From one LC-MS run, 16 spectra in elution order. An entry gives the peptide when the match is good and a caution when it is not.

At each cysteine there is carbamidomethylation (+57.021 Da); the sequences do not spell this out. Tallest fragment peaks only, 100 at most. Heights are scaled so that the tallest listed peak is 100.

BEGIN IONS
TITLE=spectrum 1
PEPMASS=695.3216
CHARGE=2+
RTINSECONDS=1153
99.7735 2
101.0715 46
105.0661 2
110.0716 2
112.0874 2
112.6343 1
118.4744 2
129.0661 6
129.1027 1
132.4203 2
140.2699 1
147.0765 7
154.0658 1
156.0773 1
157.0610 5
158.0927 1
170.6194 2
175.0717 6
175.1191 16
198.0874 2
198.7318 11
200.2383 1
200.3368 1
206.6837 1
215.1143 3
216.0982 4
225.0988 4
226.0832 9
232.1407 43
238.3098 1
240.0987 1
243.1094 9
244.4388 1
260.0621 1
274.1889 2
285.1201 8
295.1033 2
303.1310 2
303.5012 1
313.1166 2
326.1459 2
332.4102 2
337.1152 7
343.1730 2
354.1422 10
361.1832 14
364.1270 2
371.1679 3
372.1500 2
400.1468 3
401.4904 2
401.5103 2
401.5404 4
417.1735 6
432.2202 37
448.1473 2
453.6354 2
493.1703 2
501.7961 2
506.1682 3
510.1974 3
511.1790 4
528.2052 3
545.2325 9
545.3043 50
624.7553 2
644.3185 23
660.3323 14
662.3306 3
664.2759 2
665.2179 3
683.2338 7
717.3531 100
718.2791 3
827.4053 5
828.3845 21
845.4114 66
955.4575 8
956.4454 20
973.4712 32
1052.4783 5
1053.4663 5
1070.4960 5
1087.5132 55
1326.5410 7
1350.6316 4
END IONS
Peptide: SSQNQQGDIAEGR (prob. 0.99)
Mods: none
Species: Schistosoma mansoni
Neutral mass: 1388.629 Da
Ion assignments: y1 at 175.12, y2 at 232.14, y3 at 361.18, y4 at 432.22, y5 at 545.30, y6 at 660.33, y7 at 717.35, y8 at 845.41, y9 at 973.47, y10 at 1087.51, b2 at 175.07, b3 at 303.13, b4 at 417.17, b5 at 545.23, y1-17 at 158.09, y2-17 at 215.11, y3-18 at 343.17, y8-18 at 827.41, y8-17 at 828.38, y9-18 at 955.46, y9-17 at 956.45, y10-17 at 1070.50, b2-18 at 157.06, b3-18 at 285.12, b4-17 at 400.15, b5-17 at 528.21, a2 at 147.08, int(SQ-18) at 198.09, int(SQ) at 216.10, int(QN) at 243.11, int(QNQ) at 371.17, imm. Q at 101.07, imm. R-17 at 112.09

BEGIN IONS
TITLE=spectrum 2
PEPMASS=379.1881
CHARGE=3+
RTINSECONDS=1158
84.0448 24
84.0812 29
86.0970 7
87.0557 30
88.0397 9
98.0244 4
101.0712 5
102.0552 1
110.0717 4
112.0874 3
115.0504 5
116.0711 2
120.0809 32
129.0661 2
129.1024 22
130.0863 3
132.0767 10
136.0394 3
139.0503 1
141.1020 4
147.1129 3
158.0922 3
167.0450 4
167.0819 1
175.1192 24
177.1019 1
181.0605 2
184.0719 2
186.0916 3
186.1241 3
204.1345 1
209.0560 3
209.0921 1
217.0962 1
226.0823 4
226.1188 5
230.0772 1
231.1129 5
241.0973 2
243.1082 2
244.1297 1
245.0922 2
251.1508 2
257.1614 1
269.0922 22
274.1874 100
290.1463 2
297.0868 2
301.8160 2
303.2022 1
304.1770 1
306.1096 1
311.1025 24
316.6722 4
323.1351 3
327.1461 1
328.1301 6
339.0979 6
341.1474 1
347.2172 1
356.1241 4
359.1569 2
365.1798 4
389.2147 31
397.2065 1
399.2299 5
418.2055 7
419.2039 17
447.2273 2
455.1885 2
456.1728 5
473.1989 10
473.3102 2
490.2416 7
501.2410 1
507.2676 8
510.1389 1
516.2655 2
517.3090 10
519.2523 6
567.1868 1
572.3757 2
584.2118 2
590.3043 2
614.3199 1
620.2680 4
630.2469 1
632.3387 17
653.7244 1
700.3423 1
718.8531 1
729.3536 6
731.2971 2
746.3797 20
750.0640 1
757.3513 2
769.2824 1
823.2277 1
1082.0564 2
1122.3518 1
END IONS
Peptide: NQFNDKDVR (prob. 0.99)
Mods: none
Neutral mass: 1134.542 Da
Ion assignments: y1 at 175.12, y2 at 274.19, y3 at 389.21, y4 at 517.31, y5 at 632.34, y5(2+) at 316.67, y6 at 746.38, y7(2+) at 447.23, b2 at 243.11, y1-17 at 158.09, y2-17 at 257.16, y5-18 at 614.32, y6-17 at 729.35, y6-17(2+) at 365.18, b2-17 at 226.08, a1 at 87.06, int(ND) at 230.08, int(DK) at 244.13, int(DKD) at 359.16, int(NDKD) at 473.20, imm. Q-17 at 84.04, imm. K-17 at 84.08, imm. D at 88.04, imm. Q at 101.07, imm. R-17 at 112.09, imm. F at 120.08

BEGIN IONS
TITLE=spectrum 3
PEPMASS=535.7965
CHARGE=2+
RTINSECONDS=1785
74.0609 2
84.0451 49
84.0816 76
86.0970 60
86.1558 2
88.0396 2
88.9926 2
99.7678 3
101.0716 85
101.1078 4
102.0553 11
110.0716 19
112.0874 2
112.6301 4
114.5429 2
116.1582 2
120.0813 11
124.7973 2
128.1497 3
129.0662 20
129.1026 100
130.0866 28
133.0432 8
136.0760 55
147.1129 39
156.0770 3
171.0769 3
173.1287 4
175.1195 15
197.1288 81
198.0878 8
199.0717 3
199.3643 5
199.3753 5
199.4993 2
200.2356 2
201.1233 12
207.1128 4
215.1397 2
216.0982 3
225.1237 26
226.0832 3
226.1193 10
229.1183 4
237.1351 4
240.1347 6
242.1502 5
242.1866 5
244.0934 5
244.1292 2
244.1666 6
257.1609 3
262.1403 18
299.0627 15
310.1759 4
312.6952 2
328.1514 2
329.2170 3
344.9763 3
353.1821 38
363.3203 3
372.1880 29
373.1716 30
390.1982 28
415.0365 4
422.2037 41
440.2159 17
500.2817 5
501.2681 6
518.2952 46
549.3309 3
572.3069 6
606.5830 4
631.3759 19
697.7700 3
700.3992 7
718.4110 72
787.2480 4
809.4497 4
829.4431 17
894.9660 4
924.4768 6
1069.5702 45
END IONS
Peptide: (-17.03)-QIQSLKQDK (prob. 0.99)
Mods: cyclisation to pyroglutamate on the N-terminus
Neutral mass: 1069.578 Da
Ion assignments: y1 at 147.11, y2 at 262.14, y3 at 390.20, y4 at 518.30, y5 at 631.38, y6 at 718.41, b2 at 225.12, b3 at 353.18, b4 at 440.22, b7 at 809.45, b8 at 924.48, y1-18 at 129.10, y1-17 at 130.09, y2-18 at 244.13, y3-18 at 372.19, y3-17 at 373.17, y4-18 at 500.28, y4-17 at 501.27, y6-18 at 700.40, y7-17 at 829.44, b2-18 at 207.11, b4-18 at 422.20, a1 at 84.05, a2 at 197.13, int(SL-28) at 173.13, int(QS-18) at 198.09, int(SL) at 201.12, int(QS) at 216.10, int(IQ) at 242.15, int(LK) at 242.19, int(QD) at 244.09, int(KQ) at 257.16, int(SLK) at 329.22, imm. K-17 at 84.08, imm. L/I at 86.10, imm. D at 88.04, imm. Q at 101.07, imm. K at 101.11

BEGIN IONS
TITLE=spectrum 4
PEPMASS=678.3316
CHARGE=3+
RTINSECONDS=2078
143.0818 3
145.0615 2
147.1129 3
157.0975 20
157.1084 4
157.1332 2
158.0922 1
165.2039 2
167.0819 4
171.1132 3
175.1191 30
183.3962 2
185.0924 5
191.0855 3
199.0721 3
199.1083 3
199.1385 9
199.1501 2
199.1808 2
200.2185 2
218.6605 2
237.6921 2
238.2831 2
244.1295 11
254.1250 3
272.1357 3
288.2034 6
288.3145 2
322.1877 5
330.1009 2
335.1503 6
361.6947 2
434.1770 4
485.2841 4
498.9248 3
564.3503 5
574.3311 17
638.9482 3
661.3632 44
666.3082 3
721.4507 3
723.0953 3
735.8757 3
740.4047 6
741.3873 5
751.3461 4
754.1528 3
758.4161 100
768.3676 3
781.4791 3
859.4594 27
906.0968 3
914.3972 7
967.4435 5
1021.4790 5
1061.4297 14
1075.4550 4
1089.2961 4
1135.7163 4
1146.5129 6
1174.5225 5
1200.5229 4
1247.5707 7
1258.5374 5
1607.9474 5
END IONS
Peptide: VGSMDNERDGITPSGTLQR (prob. 0.99)
Mods: none
Neutral mass: 2031.973 Da
Ion assignments: y1 at 175.12, y5 at 574.33, y6 at 661.36, y7 at 758.42, y8 at 859.46, b2 at 157.10, b3 at 244.13, b10 at 1061.43, b11 at 1174.52, y1-18 at 157.11, y1-17 at 158.09, y7-18 at 740.40, y7-17 at 741.39, b12-17 at 1258.54, int(GS) at 145.06, int(PS-18) at 167.08, int(GI) at 171.11, int(PS) at 185.09, int(TP) at 199.11, int(RD) at 272.14

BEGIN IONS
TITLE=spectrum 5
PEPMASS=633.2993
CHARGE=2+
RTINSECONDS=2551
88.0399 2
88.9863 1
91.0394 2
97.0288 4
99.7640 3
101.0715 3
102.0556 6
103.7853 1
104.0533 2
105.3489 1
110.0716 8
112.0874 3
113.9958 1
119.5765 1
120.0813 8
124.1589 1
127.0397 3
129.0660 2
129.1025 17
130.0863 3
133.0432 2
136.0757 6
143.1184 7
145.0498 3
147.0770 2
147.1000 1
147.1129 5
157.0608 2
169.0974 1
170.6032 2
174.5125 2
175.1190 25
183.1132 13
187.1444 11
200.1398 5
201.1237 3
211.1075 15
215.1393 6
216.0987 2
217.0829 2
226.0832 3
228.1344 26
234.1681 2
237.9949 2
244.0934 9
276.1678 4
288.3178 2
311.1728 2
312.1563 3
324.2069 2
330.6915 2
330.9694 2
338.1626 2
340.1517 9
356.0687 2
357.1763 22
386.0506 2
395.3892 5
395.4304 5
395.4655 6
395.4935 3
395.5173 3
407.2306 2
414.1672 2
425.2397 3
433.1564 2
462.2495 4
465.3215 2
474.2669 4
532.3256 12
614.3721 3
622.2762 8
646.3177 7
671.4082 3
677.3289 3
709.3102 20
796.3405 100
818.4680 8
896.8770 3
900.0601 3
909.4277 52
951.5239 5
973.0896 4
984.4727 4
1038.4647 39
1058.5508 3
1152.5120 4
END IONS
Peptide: LNELSSCWTR (prob. 0.99)
Mods: only the fixed ones
Neutral mass: 1264.584 Da
Ion assignments: y1 at 175.12, y2 at 276.17, y3 at 462.25, y4 at 622.28, y5 at 709.31, y6 at 796.34, y7 at 909.43, y8 at 1038.46, y9 at 1152.51, b2 at 228.13, b3 at 357.18, b2-17 at 211.11, b3-17 at 340.15, a2 at 200.14, int(LS-18) at 183.11, int(LS) at 201.12, int(NE-28) at 216.10, int(NE-18) at 226.08, int(NE) at 244.09, imm. E at 102.06, imm. R-17 at 112.09, imm. C(cam) at 133.04

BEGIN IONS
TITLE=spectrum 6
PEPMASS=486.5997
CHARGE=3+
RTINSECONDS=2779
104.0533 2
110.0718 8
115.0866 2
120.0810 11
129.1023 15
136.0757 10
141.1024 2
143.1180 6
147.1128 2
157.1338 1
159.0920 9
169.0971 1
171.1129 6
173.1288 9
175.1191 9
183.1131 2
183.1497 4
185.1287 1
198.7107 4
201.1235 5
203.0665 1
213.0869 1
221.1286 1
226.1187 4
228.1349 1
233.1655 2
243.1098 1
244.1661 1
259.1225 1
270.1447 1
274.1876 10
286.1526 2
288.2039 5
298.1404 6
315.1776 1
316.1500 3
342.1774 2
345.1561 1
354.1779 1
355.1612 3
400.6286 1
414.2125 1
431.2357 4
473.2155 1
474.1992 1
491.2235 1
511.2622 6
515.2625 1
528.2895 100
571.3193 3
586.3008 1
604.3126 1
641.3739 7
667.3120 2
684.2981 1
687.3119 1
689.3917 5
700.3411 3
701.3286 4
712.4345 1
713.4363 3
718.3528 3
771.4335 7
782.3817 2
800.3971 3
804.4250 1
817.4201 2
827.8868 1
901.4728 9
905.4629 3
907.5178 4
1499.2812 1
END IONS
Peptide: INTFGANVIPQQR (prob. 0.99)
Mods: none
Neutral mass: 1456.777 Da
Ion assignments: y1 at 175.12, y3 at 431.24, y4 at 528.29, y5 at 641.37, b2 at 228.13, b6 at 604.31, b7 at 718.35, b8 at 817.42, y2-17 at 286.15, y3-17 at 414.21, y4-17 at 511.26, b5-18 at 515.26, b6-18 at 586.30, b7-18 at 700.34, b7-17 at 701.33, b8-17 at 800.40, int(PQ) at 226.12, int(GAN) at 243.11, int(GANV) at 342.18, int(PQQ) at 354.18, imm. F at 120.08

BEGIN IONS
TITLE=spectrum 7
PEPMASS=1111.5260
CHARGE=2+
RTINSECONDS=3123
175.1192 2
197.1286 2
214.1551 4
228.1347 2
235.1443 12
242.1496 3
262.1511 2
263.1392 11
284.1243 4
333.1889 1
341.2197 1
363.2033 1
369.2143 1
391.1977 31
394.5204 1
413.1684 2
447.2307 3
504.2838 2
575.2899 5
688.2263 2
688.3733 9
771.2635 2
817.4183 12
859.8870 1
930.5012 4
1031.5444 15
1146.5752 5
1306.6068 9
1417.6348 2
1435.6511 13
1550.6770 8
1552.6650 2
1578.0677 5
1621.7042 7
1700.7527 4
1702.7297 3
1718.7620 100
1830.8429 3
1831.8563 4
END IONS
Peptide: YVQLPADECDTIELQNASR (prob. 0.99)
Mods: only the fixed ones
Species: Schistosoma mansoni
Neutral mass: 2221.037 Da
Ion assignments: y1 at 175.12, y2 at 262.15, y3 at 333.19, y4 at 447.23, y5 at 575.29, y6 at 688.37, y7 at 817.42, y8 at 930.50, y9 at 1031.54, y10 at 1146.58, y11 at 1306.61, y12 at 1435.65, y13 at 1550.68, y14 at 1621.70, y15 at 1718.76, y15(2+) at 859.89, y16 at 1831.86, b2 at 263.14, b3 at 391.20, b4 at 504.28, y12-18 at 1417.63, y15-18 at 1700.75, a2 at 235.14, a3 at 363.20, int(QL-28) at 214.16, int(VQ) at 228.13, int(QL) at 242.15, int(PAD) at 284.12, int(VQL) at 341.22, int(PADE) at 413.17, int(PADECD) at 688.23

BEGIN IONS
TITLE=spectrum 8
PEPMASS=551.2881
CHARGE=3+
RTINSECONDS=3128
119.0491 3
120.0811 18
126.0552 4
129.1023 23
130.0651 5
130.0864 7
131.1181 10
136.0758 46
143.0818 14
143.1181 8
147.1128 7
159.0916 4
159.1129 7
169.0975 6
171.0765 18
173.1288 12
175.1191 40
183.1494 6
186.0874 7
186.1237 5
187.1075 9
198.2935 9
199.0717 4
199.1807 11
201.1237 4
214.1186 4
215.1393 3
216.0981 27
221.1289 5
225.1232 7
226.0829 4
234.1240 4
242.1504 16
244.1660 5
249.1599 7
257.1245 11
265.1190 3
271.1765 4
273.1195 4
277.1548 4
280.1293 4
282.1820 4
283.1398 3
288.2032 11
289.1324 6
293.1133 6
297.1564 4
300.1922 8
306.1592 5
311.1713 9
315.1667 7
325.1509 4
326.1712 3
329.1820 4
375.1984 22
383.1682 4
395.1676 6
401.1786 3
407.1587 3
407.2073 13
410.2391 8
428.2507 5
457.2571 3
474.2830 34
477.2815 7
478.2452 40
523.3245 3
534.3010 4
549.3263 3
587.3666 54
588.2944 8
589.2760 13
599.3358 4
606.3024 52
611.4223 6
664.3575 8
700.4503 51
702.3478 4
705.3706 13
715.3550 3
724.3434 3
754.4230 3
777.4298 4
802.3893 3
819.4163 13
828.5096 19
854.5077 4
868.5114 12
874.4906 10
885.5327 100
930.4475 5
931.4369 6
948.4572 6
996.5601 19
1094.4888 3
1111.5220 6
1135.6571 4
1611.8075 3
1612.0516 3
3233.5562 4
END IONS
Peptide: LQSVLYENVQATMR (prob. 0.99)
Mods: none
Neutral mass: 1650.842 Da
Ion assignments: y1 at 175.12, y2 at 306.16, y3 at 407.21, y4 at 478.25, y5 at 606.30, y6 at 705.37, y7 at 819.42, y8 at 948.46, y9 at 1111.52, b2 at 242.15, b3 at 329.18, b4 at 428.25, y2-17 at 289.13, y5-18 at 588.29, y5-17 at 589.28, y7-17 at 802.39, y8-17 at 931.44, y9-17 at 1094.49, b2-17 at 225.12, b3-18 at 311.17, b4-18 at 410.24, b5-18 at 523.32, int(SVL-18) at 282.18, int(QSV-18) at 297.16, int(SVL) at 300.19, int(QSV) at 315.17, int(YEN) at 407.16, imm. Y at 136.08

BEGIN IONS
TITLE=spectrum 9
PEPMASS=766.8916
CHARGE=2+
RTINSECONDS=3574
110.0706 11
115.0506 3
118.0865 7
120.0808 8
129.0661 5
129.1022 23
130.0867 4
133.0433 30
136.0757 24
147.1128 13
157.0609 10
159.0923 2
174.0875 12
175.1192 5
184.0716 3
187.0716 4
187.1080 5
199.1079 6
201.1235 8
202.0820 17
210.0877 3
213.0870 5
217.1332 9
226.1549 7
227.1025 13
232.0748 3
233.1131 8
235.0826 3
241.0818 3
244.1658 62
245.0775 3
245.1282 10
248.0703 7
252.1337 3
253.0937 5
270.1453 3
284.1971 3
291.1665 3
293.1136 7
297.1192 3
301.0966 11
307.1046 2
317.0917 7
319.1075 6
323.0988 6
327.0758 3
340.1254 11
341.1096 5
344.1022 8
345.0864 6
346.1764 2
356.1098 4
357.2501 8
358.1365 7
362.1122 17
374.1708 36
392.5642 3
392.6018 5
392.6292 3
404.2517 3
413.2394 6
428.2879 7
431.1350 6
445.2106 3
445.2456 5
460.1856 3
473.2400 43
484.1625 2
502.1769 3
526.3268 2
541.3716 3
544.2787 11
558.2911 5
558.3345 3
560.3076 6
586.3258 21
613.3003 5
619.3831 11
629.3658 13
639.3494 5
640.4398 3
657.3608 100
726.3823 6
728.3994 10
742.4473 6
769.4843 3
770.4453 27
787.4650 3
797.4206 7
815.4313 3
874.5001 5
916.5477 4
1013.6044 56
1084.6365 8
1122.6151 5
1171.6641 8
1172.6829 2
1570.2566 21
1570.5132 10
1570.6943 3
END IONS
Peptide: NSCSAPFEVLAIPK (prob. 0.99)
Mods: only the fixed ones
Neutral mass: 1531.769 Da
Ion assignments: y1 at 147.11, y2 at 244.17, y3 at 357.25, y4 at 428.29, y5 at 541.37, y6 at 640.44, y7 at 769.48, y8 at 916.55, y9 at 1013.60, y10 at 1084.64, y11 at 1171.66, b2 at 202.08, b3 at 362.11, y1-18 at 129.10, y1-17 at 130.09, y2-18 at 226.15, b2-18 at 184.07, b3-18 at 344.10, b3-17 at 345.09, b4-18 at 431.14, b5-18 at 502.18, a2 at 174.09, int(VLA) at 284.20, int(CSA-18) at 301.10, int(CSA) at 319.11, int(PFE) at 374.17, int(EVLA) at 413.24, int(APFE) at 445.21, int(PFEV) at 473.24, int(PFEVL) at 586.33, int(PFEVLA) at 657.36, imm. F at 120.08, imm. C(cam) at 133.04
Likely co-fragmented peptide: LAPEFTSAAQIISGK, 2+, precursor 766.92. Ions: y3 at 291.17, y4 at 404.25, b5 at 558.29, y8 at 787.47, y9 at 874.50, y11 at 1122.62

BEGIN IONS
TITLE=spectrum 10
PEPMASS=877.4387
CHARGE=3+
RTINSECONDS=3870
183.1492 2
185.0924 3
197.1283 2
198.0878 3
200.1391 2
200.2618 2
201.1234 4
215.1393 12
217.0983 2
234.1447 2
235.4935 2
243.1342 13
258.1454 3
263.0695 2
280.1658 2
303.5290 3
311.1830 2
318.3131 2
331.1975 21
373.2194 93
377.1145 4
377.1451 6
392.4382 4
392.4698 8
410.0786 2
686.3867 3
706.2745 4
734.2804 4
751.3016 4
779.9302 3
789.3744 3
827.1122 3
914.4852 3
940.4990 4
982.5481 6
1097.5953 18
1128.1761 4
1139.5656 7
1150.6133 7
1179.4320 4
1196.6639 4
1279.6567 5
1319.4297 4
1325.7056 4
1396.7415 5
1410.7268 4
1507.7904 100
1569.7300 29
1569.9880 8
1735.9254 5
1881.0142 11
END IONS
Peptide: FNDM(+15.99)NIPGSPFQVPIRDVVDPTR (prob. 0.60) / something else (prob. 0.40)
Neutral mass: 2629.294 Da
Ion assignments: y3 at 373.22, y6 at 686.39, y17(2+) at 940.50, b3 at 377.15, b6 at 751.30, y10-17 at 1150.61, b6-17 at 734.28, int(NDM(+15.99)) at 377.11

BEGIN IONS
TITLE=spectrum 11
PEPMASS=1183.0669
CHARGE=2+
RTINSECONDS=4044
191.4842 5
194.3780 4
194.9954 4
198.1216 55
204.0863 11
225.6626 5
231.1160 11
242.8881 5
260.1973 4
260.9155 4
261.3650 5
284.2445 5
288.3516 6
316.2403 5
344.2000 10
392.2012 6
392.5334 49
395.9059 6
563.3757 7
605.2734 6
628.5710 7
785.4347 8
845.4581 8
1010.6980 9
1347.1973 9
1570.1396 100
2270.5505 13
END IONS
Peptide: VMLFLGGPCTQGPGM(+15.99)VVDDDLK (prob. 0.60) / something else (prob. 0.40)
Neutral mass: 2364.119 Da
Ion assignments: y2 at 260.20, y5 at 605.27, b2 at 231.12, b3 at 344.20

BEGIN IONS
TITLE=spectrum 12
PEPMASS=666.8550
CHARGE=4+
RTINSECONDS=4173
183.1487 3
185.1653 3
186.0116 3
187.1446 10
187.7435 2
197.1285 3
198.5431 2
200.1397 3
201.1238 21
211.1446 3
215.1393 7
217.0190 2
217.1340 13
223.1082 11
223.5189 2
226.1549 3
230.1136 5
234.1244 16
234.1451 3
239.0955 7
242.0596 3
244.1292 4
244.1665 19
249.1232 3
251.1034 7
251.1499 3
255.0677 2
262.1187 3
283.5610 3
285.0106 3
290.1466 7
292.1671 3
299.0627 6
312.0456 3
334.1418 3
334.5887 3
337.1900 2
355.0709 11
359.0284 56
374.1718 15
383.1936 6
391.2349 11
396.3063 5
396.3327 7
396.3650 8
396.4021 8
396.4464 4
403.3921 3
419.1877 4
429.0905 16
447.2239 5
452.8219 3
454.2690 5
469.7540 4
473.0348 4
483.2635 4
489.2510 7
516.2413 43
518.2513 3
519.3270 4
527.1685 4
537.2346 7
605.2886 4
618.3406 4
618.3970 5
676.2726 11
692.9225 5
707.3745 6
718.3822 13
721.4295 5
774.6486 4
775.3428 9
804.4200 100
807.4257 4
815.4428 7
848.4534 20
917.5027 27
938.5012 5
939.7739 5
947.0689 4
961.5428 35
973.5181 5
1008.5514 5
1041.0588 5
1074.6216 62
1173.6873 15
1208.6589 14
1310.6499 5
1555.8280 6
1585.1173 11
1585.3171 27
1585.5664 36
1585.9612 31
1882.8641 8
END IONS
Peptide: LTSYLTQLPFEYYKLPFCRPK (prob. 0.90)
Mods: only the fixed ones
Species: Schistosoma mansoni
Neutral mass: 2663.391 Da
Ion assignments: y2 at 244.17, y6 at 804.42, y7 at 917.50, y9 at 1208.66, b2 at 215.14, b7 at 807.43, y2-18 at 226.15, b2-18 at 197.13, b4-18 at 447.22, a2 at 187.14, int(PFE) at 374.17, int(PFEY) at 537.23

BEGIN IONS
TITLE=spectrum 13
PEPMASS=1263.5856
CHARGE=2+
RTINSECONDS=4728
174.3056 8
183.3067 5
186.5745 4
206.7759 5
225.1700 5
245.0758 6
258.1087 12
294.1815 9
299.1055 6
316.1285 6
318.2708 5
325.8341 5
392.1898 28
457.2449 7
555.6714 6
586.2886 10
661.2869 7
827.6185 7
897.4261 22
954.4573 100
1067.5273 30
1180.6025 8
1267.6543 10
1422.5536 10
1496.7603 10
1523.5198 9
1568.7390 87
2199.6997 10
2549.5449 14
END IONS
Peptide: EQWETENNVESILGPVDEYFK (prob. 0.90)
Mods: none
Species: Schistosoma mansoni
Neutral mass: 2525.157 Da
Ion assignments: y2 at 294.18, y3 at 457.24, y4 at 586.29, y7 at 897.43, y8 at 954.46, y11 at 1267.65, b2 at 258.11, int(DE) at 245.08, int(WE) at 316.13

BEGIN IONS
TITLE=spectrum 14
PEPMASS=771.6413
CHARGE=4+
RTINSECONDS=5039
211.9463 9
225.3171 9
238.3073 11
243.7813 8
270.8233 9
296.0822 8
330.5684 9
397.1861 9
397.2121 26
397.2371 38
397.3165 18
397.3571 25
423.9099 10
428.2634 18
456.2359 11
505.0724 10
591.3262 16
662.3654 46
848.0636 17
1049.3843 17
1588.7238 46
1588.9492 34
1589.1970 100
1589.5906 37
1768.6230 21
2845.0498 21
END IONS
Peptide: ANTMTAPFKQMENIQTFLNAAVAYGVPR (prob. 0.60) / something else (prob. 0.40)
Neutral mass: 3082.536 Da
Ion assignments: y4 at 428.26, y5 at 591.33, y6 at 662.37

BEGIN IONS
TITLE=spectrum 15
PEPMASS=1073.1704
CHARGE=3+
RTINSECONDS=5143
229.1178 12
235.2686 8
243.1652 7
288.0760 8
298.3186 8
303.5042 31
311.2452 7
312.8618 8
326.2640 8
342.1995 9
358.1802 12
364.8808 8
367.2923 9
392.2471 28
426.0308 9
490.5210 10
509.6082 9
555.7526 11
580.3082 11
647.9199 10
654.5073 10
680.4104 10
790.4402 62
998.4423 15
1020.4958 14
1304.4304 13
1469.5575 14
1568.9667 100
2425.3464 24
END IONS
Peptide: EVIFPLM(+15.99)SYTEEDAELWQDDPIEYIR (prob. 0.60) / something else (prob. 0.40)
Neutral mass: 3216.489 Da
Ion assignments: y4 at 580.31, y6 at 790.44, y8 at 1020.50, b2 at 229.12, b3 at 342.20, int(PLM(+15.99)) at 358.18

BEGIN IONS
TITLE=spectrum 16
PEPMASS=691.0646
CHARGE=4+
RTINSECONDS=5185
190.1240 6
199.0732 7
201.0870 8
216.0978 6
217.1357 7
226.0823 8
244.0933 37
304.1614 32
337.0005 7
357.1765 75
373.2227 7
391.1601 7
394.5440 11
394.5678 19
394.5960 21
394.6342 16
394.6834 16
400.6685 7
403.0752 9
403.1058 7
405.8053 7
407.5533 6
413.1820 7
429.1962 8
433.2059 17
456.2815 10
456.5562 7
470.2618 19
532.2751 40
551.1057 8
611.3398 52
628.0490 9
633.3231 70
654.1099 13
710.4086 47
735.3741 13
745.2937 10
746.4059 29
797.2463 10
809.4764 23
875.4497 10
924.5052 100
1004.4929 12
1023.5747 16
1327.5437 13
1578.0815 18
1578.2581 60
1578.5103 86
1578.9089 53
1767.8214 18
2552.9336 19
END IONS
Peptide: YDEM(+15.99)VDAMKEVVEMAEELTVEER (prob. 0.45) / YDEMVDAM(+15.99)KEVVEMAEELTVEER (prob. 0.35) / YDEMVDAMKEVVEM(+15.99)AEELTVEER (prob. 0.10)
Positional isomers that this scan does not fully resolve.
Species: Schistosoma mansoni
Neutral mass: 2760.229 Da
Ion assignments under the best match: y2 at 304.16, y3 at 433.21, y4 at 532.28, y5 at 633.32, y6 at 746.41, y7 at 875.45, y8 at 1004.49, int(KEVV) at 456.28
Likely co-fragmented peptide: NELIFEGPFVDVVTSYIK, 3+, precursor 690.70. Ions: b2 at 244.09, b3 at 357.18, b4 at 470.26, y5 at 611.34, y6 at 710.41, y7 at 809.48, y8 at 924.51, y9 at 1023.57

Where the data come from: Species: Schistosoma mansoni. Experimental condition: material: esophageal fragment; time: adult, 45 days after mouse infection. Protease used: trypsin.